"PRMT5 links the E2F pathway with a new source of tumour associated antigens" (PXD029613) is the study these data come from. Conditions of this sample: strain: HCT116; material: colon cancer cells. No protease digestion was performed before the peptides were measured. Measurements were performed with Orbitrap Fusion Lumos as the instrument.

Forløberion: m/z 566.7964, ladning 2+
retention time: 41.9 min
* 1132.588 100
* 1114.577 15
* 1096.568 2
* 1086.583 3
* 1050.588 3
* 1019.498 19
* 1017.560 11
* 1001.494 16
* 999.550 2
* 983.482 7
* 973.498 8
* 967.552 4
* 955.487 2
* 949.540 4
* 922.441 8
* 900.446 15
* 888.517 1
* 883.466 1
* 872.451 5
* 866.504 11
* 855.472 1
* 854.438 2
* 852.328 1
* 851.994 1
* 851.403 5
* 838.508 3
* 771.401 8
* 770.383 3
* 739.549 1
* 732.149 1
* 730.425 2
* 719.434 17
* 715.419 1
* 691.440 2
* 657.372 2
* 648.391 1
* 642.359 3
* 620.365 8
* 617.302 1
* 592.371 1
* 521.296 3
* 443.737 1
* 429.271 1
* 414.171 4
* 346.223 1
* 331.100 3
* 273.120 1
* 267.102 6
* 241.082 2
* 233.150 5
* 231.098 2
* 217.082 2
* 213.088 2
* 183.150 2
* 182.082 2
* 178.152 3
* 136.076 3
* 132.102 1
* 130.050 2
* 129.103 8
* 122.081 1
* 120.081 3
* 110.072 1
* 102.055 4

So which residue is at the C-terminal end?
The residue is leucine or isoleucine (L/I).

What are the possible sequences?
#1 DERKIEETL (near certain, 99%)

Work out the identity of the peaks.
y1+ at 132.102, y2+ at 233.150, y7+ at 888.517, y8+ at 1017.560, b5+ at 642.359, b6+ at 771.401, b7+ at 900.446, b8+ at 1001.494, y8-H2O+ at 999.550, b8-H2O+ at 983.482, a2+ at 217.082, a7+ at 872.451, a8+ at 973.498, precursor+ at 1132.588, Imm-E at 102.055